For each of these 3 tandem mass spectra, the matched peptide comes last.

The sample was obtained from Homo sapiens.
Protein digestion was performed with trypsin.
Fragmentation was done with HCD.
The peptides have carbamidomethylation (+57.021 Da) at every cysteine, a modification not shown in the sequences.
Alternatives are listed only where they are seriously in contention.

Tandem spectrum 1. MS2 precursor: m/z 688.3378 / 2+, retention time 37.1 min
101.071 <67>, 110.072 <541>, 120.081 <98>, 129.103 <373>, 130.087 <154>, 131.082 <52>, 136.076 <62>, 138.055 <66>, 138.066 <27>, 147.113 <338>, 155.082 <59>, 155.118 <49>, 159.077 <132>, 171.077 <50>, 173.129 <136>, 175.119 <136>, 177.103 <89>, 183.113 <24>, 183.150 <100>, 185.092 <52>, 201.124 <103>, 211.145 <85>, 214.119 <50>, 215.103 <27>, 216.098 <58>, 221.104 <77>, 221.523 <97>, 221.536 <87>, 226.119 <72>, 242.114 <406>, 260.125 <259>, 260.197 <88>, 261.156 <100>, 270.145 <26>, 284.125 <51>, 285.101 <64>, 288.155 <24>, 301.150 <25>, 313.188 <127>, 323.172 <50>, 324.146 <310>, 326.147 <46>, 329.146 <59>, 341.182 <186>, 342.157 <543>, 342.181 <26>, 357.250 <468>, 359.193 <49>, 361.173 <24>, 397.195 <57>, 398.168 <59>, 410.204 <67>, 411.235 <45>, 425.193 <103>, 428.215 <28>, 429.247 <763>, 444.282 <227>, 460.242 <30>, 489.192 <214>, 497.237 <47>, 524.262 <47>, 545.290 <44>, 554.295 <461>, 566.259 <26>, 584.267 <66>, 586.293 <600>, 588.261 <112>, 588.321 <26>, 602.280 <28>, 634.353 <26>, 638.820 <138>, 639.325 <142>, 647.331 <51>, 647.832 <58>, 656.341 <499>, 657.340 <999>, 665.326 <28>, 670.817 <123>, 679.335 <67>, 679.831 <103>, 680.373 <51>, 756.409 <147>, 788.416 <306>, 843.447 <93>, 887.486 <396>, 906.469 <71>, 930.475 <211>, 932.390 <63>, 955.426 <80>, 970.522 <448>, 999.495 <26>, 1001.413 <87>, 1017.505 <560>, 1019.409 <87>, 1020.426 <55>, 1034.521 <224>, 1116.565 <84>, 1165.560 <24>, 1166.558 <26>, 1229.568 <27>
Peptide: GFHM[Oxidation]VTNESPLK (high)
Monoisotopic mass: 1374.6602 Da | Taxon: Homo sapiens
Peak assignments: 147.113: y1; 260.197: y2; 357.250: y3; 444.282: y4; 788.416: y7; 887.486: y8; 1034.521: y9; 586.293: y10++; 342.157: b3; 489.192: b4; 588.261: b5; 932.390: b8; 1229.568: b11; 129.103: y1-H2O; 130.087: y1-NH3; 970.522: y9-CH4SO; 554.295: y10-CH4SO++; 324.146: b3-H2O; 425.193: b4-CH4SO; 524.262: b5-CH4SO; 955.426: b9-CH4SO; 1001.413: b9-H2O; 1165.560: b11-CH4SO; 177.103: a2; 656.341: precursor-CH4SO++; 679.335: precursor-H2O++; 679.831: precursor-NH3++; 110.072: Imm-H; 120.081: Imm-F; 1166.558: b11-CH4SO 13C

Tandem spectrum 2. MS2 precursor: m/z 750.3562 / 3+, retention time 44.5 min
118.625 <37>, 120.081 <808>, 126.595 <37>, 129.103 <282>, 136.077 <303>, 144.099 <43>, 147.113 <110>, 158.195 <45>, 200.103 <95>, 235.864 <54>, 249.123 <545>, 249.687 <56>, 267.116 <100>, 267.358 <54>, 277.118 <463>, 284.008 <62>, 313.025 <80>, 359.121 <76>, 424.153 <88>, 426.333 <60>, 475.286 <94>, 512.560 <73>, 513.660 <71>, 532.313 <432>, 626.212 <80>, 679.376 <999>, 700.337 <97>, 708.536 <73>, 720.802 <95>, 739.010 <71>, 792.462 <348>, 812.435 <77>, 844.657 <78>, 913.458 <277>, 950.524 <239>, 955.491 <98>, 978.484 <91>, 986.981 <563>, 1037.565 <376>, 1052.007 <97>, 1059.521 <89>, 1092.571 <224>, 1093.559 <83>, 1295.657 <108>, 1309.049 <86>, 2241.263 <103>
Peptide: FEM[Oxidation]SDSLKEESGTIFGSQIK (high)
Monoisotopic mass: 2248.0569 Da | Taxon: Homo sapiens
Peak assignments: 147.113: y1; 475.286: y4; 532.313: y5; 679.376: y6; 792.462: y7; 950.524: y9; 1037.565: y10; 1295.657: y12; 812.435: y15++; 913.458: y17++; 986.981: y18++; 277.118: b2; 424.153: b3; 626.212: b5; 129.103: y1-H2O; 720.802: b13-NH3++; 249.123: a2; 120.081: Imm-F

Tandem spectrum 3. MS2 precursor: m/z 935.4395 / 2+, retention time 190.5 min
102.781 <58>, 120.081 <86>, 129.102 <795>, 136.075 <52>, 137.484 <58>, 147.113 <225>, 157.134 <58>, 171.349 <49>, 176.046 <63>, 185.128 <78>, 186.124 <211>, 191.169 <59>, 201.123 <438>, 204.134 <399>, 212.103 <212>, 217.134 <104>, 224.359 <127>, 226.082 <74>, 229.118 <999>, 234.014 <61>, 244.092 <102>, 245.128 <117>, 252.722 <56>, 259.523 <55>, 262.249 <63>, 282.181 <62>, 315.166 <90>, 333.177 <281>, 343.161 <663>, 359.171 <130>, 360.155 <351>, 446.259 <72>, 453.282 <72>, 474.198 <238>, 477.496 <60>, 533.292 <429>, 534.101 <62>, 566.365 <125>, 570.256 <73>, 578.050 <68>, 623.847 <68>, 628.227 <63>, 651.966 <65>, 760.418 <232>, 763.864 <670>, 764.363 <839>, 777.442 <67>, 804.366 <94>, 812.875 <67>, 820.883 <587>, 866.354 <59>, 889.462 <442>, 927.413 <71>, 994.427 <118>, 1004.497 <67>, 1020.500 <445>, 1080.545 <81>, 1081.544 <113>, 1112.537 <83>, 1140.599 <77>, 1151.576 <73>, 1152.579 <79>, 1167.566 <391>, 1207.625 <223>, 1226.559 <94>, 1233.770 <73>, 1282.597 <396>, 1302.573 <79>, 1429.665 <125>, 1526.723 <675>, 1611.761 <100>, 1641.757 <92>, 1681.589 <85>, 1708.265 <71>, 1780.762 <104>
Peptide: VENPFDFMENISLEGK at M+1 (fairly high)
Monoisotopic mass: 1867.8662 Da | Taxon: Homo sapiens
Peak assignments: 147.113: y1; 204.134: y2; 333.177: y3; 446.259: y4; 533.292: y5; 760.418: y7; 889.462: y8; 1020.500: y9; 1167.566: y10; 1282.597: y11; 1429.665: y12; 1526.723: y13; 763.864: y13++; 820.883: y14++; 229.118: b2; 343.161: b3; 129.102: y1-H2O; 186.124: y2-H2O; 570.256: b5-NH3; 201.123: a2; 315.166: a3; 212.103: internal-NP; 217.134: internal-PF-CO; 226.082: internal-EN-H2O; 244.092: internal-EN; 245.128: internal-PF; 359.171: internal-NPF; 360.155: internal-PFD; 474.198: internal-NPFD; 120.081: Imm-F; 764.363: y13++ 13C